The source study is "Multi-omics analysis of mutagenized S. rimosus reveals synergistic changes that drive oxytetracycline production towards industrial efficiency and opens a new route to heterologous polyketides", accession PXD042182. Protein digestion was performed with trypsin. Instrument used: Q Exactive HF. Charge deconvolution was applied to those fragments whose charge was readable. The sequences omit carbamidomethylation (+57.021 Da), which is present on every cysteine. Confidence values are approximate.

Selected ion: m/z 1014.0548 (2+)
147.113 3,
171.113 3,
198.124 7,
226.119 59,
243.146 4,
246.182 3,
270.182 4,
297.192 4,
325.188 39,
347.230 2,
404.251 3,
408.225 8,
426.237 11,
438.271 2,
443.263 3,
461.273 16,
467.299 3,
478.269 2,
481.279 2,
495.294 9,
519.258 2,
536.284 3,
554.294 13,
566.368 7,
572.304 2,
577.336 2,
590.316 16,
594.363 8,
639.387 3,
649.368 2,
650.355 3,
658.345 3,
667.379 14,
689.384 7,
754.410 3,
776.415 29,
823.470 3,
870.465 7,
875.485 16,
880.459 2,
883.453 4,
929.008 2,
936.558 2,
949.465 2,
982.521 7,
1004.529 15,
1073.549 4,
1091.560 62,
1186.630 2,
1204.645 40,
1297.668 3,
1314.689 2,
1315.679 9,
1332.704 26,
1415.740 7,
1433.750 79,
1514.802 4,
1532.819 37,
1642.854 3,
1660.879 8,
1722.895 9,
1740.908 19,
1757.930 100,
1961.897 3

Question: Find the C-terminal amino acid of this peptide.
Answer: Residue: lysine (K).

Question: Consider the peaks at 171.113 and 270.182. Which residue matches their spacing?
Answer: A gap of 99.069 fits valine (V), residue mass 99.068.

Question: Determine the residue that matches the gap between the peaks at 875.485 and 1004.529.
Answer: The spacing comes out at 129.044. That corresponds to glutamate (E), residue mass 129.043.

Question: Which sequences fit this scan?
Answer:
1. LGVPQVTQLSEVSVEGGTVK (0.99)

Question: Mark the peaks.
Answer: y1+ 147.113; y2+ 246.182; y3+ 347.230; y4+ 404.251; y5+ 461.273; y6+ 590.316; y7+ 689.384; y8+ 776.415; y9+ 875.485; y10+ 1004.529; y11+ 1091.560; y12+ 1204.645; y13+ 1332.704; y14+ 1433.750; y15+ 1532.819; y16+ 1660.879; y17+ 1757.930; y18++ 929.008; b2+ 171.113; b3+ 270.182; b5+ 495.294; b6+ 594.363; b8+ 823.470; b9+ 936.558; y5-H2O+ 443.263; y6-H2O+ 572.304; y11-H2O+ 1073.549; y12-H2O+ 1186.630; y13-H2O+ 1314.689; y13-NH3+ 1315.679; y13-NH3++ 658.345; y14-H2O+ 1415.740; y15-H2O+ 1514.802; y16-H2O+ 1642.854; y17-NH3+ 1740.908; y17-H2O++ 870.465; b5-NH3+ 478.269; b6-NH3+ 577.336; a5+ 467.299; a6+ 566.368; int(PQ-CO) 198.124; int(PQ) 226.119; int(VPQ) 325.188; int(PQVT) 426.237; int(PQVTQ) 554.294; int(PQVTQL) 667.379